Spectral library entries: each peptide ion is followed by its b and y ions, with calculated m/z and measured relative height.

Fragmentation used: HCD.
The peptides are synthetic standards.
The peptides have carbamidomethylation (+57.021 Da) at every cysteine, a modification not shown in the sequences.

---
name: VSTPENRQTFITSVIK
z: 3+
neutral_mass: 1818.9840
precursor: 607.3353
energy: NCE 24
peaks:
  147.113: 4  # y1
  187.108: 13  # b2
  260.197: 3  # y2
  288.155: 2  # b3
  507.254: 1  # b9++
  547.345: 6  # y5
  637.330: 1  # b11++
  653.878: 6  # y11++
  660.429: 6  # y6
  718.399: 7  # y12++
  766.925: 100  # y13++
  807.497: 4  # y7
  817.449: 35  # y14++
  860.965: 32  # y15++

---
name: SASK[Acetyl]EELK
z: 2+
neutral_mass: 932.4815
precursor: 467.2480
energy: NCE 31
peaks:
  147.113: 42  # y1
  159.076: 48  # b2
  246.108: 3  # b3
  260.197: 22  # y2
  344.697: 3  # y5++
  388.213: 22  # y6++
  389.239: 14  # y3
  423.732: 6  # y7++
  518.282: 44  # y4
  688.388: 26  # y5
  775.420: 100  # y6
  846.457: 8  # y7

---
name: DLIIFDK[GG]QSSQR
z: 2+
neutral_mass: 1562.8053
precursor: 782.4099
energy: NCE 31
peaks:
  175.119: 7  # y1
  229.118: 64  # b2
  303.178: 4  # y2
  342.202: 73  # b3
  390.210: 9  # y3
  424.223: 3  # y6++
  455.286: 14  # b4
  477.242: 18  # y4
  481.736: 5  # y7++
  555.270: 21  # y8++
  602.355: 2  # b5
  605.300: 18  # y5
  611.812: 30  # y9++
  668.354: 9  # y10++
  724.896: 1  # y11++
  847.438: 28  # y6
  962.465: 50  # y7
  1109.533: 100  # y8
  1222.617: 55  # y9
  1335.702: 6  # y10

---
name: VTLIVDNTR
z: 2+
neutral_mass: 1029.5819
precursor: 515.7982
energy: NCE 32
peaks:
  175.119: 5  # y1
  201.123: 29  # b2
  276.167: 2  # y2
  314.207: 7  # b3
  359.198: 3  # y6++
  390.210: 20  # y3
  415.740: 1  # y7++
  427.292: 4  # b4
  505.237: 28  # y4
  604.305: 100  # y5
  717.389: 65  # y6
  830.473: 50  # y7
  931.521: 12  # y8

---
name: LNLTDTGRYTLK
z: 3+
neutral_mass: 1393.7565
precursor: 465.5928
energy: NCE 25
peaks:
  147.113: 9  # y1
  228.134: 43  # b2
  260.197: 3  # y2
  341.218: 3  # b3
  419.743: 20  # y7++
  477.256: 27  # y8++
  527.780: 54  # y9++
  584.322: 100  # y10++
  624.833: 3  # b11++
  641.344: 68  # y11++
  737.430: 1  # y6
  838.478: 2  # y7
  953.505: 3  # y8
  1054.553: 3  # y9
  1135.574: 1  # b10

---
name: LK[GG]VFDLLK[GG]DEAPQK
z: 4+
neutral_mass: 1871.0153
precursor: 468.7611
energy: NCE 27
peaks:
  147.113: 17  # y1
  186.616: 14  # y3++
  275.171: 5  # y2
  356.229: 28  # b2
  359.200: 13  # b5++
  372.224: 100  # y3
  443.261: 30  # y4
  455.298: 25  # b3
  465.238: 49  # y7++
  521.780: 76  # y8++
  572.304: 18  # y5
  578.322: 19  # y9++
  602.366: 7  # b4
  635.836: 17  # y10++
  650.867: 5  # b9++
  687.331: 45  # y6
  709.370: 13  # y11++
  717.393: 56  # b5
  830.477: 46  # b6
  929.469: 22  # y7
  943.561: 8  # b7
  1042.553: 5  # y8

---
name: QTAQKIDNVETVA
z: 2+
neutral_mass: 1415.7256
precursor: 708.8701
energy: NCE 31
peaks:
  189.123: 100  # y2
  230.114: 69  # b2
  290.171: 44  # y3
  301.151: 36  # b3
  419.214: 13  # y4
  429.209: 33  # b4
  450.233: 31  # b8++
  499.767: 51  # b9++
  557.304: 18  # b5
  564.288: 59  # b10++
  614.812: 62  # b11++
  670.388: 23  # b6
  785.415: 13  # b7
  899.458: 44  # b8
  998.527: 44  # b9
  1127.569: 46  # b10
  1187.627: 15  # y11
  1228.617: 26  # b11

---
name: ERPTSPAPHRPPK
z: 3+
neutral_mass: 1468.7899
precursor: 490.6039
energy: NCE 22
peaks:
  286.151: 4  # b2
  334.672: 17  # b6++
  341.218: 6  # y3
  366.219: 100  # y6++
  370.190: 19  # b7++
  418.717: 5  # b8++
  450.264: 8  # y8++
  487.246: 5  # b9++
  493.780: 4  # y9++
  497.319: 9  # y4
  565.297: 15  # b10++
  571.283: 16  # b5
  592.830: 11  # y11++
  634.378: 8  # y5
  731.431: 44  # y6
  739.373: 60  # b7
  802.468: 2  # y7

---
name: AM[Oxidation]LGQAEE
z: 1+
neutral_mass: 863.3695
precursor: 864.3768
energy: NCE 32
peaks:
  148.060: 9  # y1
  219.080: 100  # b2
  277.103: 10  # y2
  332.164: 33  # b3
  348.140: 14  # y3
  389.185: 20  # b4
  476.199: 11  # y4
  517.244: 26  # b5
  533.220: 5  # y5
  588.281: 28  # b6
  646.304: 21  # y6
  717.324: 7  # b7

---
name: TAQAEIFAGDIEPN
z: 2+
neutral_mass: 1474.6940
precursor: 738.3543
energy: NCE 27
peaks:
  133.061: 9  # y1
  230.114: 100  # y2
  301.151: 3  # b3
  359.156: 4  # y3
  372.188: 3  # b4
  501.230: 8  # b5
  614.314: 8  # b6
  715.326: 2  # y7
  761.383: 5  # b7
  832.420: 6  # b8
  862.394: 3  # y8
  975.478: 1  # y9
  1004.468: 6  # b10
  1117.552: 3  # b11
  1246.595: 5  # b12

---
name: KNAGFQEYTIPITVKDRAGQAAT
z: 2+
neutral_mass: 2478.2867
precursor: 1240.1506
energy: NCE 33
peaks:
  243.145: 4  # b2
  314.182: 6  # b3
  371.204: 4  # b4
  518.272: 11  # b5
  646.331: 13  # b6
  674.358: 35  # y7
  775.373: 11  # b7
  789.385: 11  # y8
  917.480: 22  # y9
  938.437: 10  # b8
  1016.548: 8  # y10
  1039.484: 14  # b9
  1083.563: 5  # y20++
  1117.596: 20  # y11
  1119.082: 10  # y21++
  1145.103: 6  # b21++
  1152.568: 33  # b10
  1176.103: 5  # y22++
  1180.621: 8  # b22++
  1327.733: 100  # y13
  1440.817: 11  # y14
  1541.865: 6  # y15

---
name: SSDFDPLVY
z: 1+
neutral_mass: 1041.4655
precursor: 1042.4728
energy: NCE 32
peaks:
  175.071: 11  # b2
  182.081: 10  # y1
  281.150: 62  # y2
  290.098: 64  # b3
  394.234: 5  # y3
  437.167: 20  # b4
  491.286: 85  # y4
  552.194: 72  # b5
  649.246: 18  # b6
  762.330: 100  # b7
  861.399: 41  # b8

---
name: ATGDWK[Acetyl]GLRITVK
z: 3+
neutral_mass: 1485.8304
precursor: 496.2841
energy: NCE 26
peaks:
  147.113: 3  # y1
  173.092: 10  # b2
  246.181: 1  # y2
  393.763: 3  # y7++
  478.816: 4  # y8++
  571.856: 17  # y9++
  629.369: 10  # y10++
  657.880: 100  # y11++
  708.404: 21  # y12++
  786.520: 3  # y7